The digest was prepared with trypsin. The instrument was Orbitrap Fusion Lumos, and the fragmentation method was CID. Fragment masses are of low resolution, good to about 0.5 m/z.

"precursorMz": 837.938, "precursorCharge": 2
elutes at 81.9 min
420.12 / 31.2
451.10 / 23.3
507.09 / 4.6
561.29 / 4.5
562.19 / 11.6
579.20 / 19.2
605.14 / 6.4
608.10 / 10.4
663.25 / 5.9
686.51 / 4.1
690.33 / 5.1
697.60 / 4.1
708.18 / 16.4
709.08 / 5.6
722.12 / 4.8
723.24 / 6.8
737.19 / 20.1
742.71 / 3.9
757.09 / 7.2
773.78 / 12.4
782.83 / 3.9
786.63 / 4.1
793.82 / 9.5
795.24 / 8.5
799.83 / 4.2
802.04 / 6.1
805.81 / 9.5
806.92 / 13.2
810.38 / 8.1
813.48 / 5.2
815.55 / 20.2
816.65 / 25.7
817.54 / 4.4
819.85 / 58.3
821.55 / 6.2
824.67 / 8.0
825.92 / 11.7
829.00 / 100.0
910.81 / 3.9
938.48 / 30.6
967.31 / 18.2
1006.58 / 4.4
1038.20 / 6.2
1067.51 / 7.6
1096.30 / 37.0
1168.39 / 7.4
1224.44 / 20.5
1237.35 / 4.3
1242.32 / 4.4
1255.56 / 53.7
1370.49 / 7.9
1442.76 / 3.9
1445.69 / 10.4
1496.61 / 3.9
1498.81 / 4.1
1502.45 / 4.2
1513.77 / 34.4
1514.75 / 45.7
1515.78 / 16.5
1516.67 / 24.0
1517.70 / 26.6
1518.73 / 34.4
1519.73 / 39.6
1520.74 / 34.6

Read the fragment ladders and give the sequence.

The 2+ precursor ion, m/z 837.938, has neutral mass 1673.861 Da.

Series: y; read from: C-terminus; start: water plus a proton (19.018):
y1 451.10: +432.08 = K(+304.21)
y2 579.20: +128.10 = Q
y3 708.18: +128.98 = E
y5 938.48: +230.30 = tentatively D + D, or E + T, or M + V, order unknown
y6 1067.51: +129.03 = E
y7 1168.39: +100.88 = T
y8 1255.56: +87.17 = S
From the final y ion to the full peptide (MH+): 419.31 = D with the terminal +304.21

b series (read from the N-terminus; start 1.007, a proton):
b1 420.12: +419.11 = D with the terminal +304.21
b2 507.09: +86.97 = S
b3 608.10: +101.01 = T
b4 737.19: +129.09 = E
b6 967.31: +230.12 = tentatively D + D, or E + T, or M + V, order unknown
b7 1096.30: +128.99 = E
b8 1224.44: +128.14 = Q
From the last b ion to the whole peptide (MH+ - H2O): 432.42 = K(+304.21)

Sequence with mass gaps: [TMTpro]-DSTE[230.12]EQK[TMTpro].

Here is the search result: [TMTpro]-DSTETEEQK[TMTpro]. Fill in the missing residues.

230.12 = TE (calculated 230.090)
Total: 1673.861 Da calculated, 1673.861 Da from the precursor.

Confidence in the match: high, 99%
Annotated peaks:
| m/z | ion |
|---|---|
| 420.12 | b1 |
| 451.10 | y1 |
| 507.09 | b2 |
| 561.29 | y2-H2O |
| 562.19 | y2-NH3 |
| 579.20 | y2 |
| 608.10 | b3 |
| 690.33 | y3-H2O |
| 708.18 | y3 |
| 709.08 | y3 isotope |
| 737.19 | b4 |
| 829.00 | precursor-H2O^2 |
| 938.48 | y5 |
| 967.31 | b6 |
| 1067.51 | y6 |
| 1096.30 | b7 |
| 1168.39 | y7 |
| 1224.44 | b8 |
| 1255.56 | y8 |